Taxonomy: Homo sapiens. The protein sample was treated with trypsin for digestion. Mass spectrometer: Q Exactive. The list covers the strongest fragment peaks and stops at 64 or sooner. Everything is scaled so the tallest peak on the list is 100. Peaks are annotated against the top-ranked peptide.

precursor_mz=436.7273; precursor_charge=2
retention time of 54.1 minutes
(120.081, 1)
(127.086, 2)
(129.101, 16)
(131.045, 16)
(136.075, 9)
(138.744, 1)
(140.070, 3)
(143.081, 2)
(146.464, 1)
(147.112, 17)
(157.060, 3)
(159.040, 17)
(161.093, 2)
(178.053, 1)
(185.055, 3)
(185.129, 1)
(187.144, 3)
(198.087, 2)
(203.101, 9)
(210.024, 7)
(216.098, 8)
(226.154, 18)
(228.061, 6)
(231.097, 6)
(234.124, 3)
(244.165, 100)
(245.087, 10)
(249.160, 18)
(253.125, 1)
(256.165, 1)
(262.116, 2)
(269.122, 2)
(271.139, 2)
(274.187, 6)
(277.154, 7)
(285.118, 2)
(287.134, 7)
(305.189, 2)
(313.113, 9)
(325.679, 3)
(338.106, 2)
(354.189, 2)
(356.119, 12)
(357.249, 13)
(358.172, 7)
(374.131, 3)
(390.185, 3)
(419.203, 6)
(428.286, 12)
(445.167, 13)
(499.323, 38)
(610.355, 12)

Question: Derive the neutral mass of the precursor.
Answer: The calculation (m/z − 1.00728) × 2 returns 871.440 Da.

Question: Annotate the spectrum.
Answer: [(244.165, "y2"), (499.323, "y5"), (226.154, "y2-H2O"), (147.112, "y1"), (159.040, "b1"), (129.101, "y1-H2O"), (131.045, "a1"), (357.249, "y3"), (445.167, "b4"), (356.119, "b3-H2O"), (428.286, "y4"), (610.355, "y6-NH3"), (216.098, "int(SQ)"), (287.134, "int(SQA)"), (358.172, "int(SQAA)"), (228.061, "b2-H2O"), (374.131, "b3"), (198.087, "int(SQ-H2O)"), (271.139, "int(QAA)"), (269.122, "int(SQA-H2O)"), (143.081, "int(AA)"), (185.129, "int(AL)"), (256.165, "int(AAL)")]

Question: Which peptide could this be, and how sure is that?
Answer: [Carbamyl]-DSQAALPK (prob. 90%)